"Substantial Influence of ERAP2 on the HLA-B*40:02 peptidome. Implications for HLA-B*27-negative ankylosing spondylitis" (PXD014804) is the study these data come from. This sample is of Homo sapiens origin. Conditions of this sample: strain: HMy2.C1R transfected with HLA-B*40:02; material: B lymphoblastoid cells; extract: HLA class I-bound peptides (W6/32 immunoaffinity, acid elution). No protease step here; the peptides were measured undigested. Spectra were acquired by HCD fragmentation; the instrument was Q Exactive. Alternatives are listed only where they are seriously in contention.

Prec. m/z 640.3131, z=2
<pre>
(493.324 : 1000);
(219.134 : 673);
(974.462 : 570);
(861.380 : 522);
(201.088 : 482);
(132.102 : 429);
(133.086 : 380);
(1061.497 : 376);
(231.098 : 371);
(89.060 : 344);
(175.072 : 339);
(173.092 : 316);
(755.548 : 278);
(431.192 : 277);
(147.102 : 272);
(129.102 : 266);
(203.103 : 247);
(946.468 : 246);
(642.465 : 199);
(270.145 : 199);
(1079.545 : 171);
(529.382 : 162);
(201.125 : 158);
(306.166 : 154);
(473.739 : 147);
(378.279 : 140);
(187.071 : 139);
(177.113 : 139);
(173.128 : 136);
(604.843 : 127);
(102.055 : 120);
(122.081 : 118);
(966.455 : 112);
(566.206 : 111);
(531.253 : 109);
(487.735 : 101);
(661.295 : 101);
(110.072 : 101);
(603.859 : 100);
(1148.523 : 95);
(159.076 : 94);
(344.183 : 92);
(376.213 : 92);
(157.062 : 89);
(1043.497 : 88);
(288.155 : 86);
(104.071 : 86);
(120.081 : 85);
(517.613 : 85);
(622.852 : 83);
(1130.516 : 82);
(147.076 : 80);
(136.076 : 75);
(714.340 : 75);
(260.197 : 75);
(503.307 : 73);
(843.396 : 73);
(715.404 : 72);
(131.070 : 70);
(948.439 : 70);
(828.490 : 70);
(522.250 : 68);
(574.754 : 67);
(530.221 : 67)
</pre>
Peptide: AEIDREM(+15.99)ISSL (99%)
PTMs: oxidation on M7
Formula: C52H90N14O21S
Precursor mass error: -0.7 ppm
Explained intensity: 47%
Cleavages seen: 7 of 10
Fragment assignments:
| m/z | ion |
|---|---|
| 102.055 | imm E |
| 132.102 | y1 |
| 147.076 | SS-CO internal |
| 157.062 | SS-H2O internal |
| 173.092 | a2 |
| 175.072 | SS internal |
| 201.088 | b2 |
| 201.125 | y2-H2O |
| 219.134 | y2 |
| 288.155 | y3-H2O |
| 306.166 | y3 |
| 431.192 | b7++ |
| 487.735 | b8++ |
| 522.250 | b9-H2O++ |
| 531.253 | b9++ |
| 714.340 | b6 |
| 861.380 | b7 |
| 946.468 | a8 |
| 948.439 | y8-H2O |
| 966.455 | y8 |
| 974.462 | b8 |
| 1061.497 | b9 |
| 1079.545 | y9 |
| 1130.516 | b10-H2O |
| 1148.523 | b10 |